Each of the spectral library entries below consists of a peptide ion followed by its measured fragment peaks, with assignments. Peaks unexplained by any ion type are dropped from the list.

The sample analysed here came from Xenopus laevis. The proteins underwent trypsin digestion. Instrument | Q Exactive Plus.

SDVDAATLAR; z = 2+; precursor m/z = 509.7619
[72.081, 999] Imm-V
[717.385, 757] y7
[86.097, 733] Imm-L/I
[602.357, 474] y6
[175.119, 393] y1
[203.065, 367] b2
[531.321, 351] y5
[460.285, 223] y4
[816.457, 216] y8
[175.071, 107] a2
[187.107, 79] internal DV-CO
[215.102, 65] internal DV
Assignment confidence: firm

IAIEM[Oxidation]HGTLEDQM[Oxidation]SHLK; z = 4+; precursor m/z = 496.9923
[157.133, 999] a2
[185.128, 383] b2
[484.286, 163] y4
[810.409, 93] y7-CH4SO
[147.112, 92] y1
[742.351, 87] y6-NH3
[371.682, 87] y6-NH3++
[243.133, 86] internal IE
[706.344, 76] y12++
[939.456, 70] y8-CH4SO
[631.325, 69] y5
[397.256, 61] y3
[874.415, 60] y7
[260.196, 59] y2
Assignment confidence: firm

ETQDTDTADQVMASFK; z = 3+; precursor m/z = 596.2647
[583.291, 999] y5
[682.359, 568] y6
[452.250, 443] y4
[381.213, 427] y3
[244.093, 363] internal QD
[294.181, 300] y2
[925.443, 268] y8
[557.219, 244] b5-H2O
[793.389, 233] y7-NH3
[147.113, 215] y1
[129.102, 202] y1-H2O
[773.293, 159] b7-H2O
[341.145, 159] b3-H2O
[217.082, 153] internal DT
[456.173, 146] b4-H2O
[810.414, 146] y7
[213.087, 143] b2-H2O
[187.071, 131] internal AD
[130.086, 112] y1-NH3
[290.117, 105] internal MAS
[996.487, 95] y9
[791.298, 89] b7
[173.092, 84] internal TA
[396.706, 82] y7-H2O++
[690.255, 82] b6
[199.072, 82] internal DT-H2O
[343.161, 79] internal DQV
[230.114, 75] internal TQ
[272.106, 73] internal MAS-H2O
[345.141, 73] internal TQD
[575.234, 73] b5
[288.117, 71] internal DTA
[327.129, 71] internal TQD-H2O
[189.087, 67] internal DT-CO
[145.097, 67] internal TA-CO
[300.119, 63] internal TDT-H2O
[433.155, 62] internal DTDT
[203.085, 40] internal MA
[270.108, 39] internal DTA-H2O
[276.169, 37] y2-H2O
[434.239, 37] y4-H2O
[862.341, 35] b8
[315.128, 34] internal ADQ
[672.248, 33] b6-H2O
[474.182, 33] b4
[908.423, 32] y8-NH3
[216.098, 29] internal QD-CO
[231.097, 29] b2
[403.148, 28] internal DTAD
[203.102, 26] a2
[212.102, 25] internal TQ-H2O
[318.128, 25] internal TDT
[159.077, 24] internal AS
[292.149, 23] y5++
Assignment confidence: firm

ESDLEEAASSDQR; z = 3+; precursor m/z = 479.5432
[303.176, 999] y2
[592.266, 685] y5
[663.298, 347] y6
[102.055, 235] a1
[505.234, 130] y4
[314.099, 104] b3-H2O
[418.199, 101] y3
[734.342, 86] y7
[175.118, 81] y1
[703.275, 78] b6
[199.070, 77] b2-H2O
[243.133, 70] internal LE
Assignment confidence: firm